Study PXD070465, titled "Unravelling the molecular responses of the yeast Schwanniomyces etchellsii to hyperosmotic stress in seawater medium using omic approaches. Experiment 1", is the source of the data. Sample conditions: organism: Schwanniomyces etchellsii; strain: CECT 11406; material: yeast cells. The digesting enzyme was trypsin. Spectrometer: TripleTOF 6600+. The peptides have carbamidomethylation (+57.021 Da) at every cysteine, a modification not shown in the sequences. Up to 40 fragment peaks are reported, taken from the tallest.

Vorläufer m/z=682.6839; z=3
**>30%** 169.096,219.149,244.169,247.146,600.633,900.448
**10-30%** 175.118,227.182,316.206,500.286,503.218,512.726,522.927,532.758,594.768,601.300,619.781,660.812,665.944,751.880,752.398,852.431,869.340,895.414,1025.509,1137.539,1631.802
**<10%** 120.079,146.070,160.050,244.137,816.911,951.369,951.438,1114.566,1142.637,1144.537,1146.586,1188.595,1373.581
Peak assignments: y2 +PK at 244.169; y10 at 1142.637; y14++ at 751.880; y15 +E at 1631.802; y17++ +PA at 900.448; y17+++ at 600.633; b2 +FV at 247.146; b6 at 601.300; a2 at 219.149; a3 at 316.206; immonium F at 120.079
Best match: FVPAEGTSDQTVKLEEAPK
Confidence in the match: 0.90
Modifications: none
Molecular formula: C90H144N22O32
Error: -0.9 ppm
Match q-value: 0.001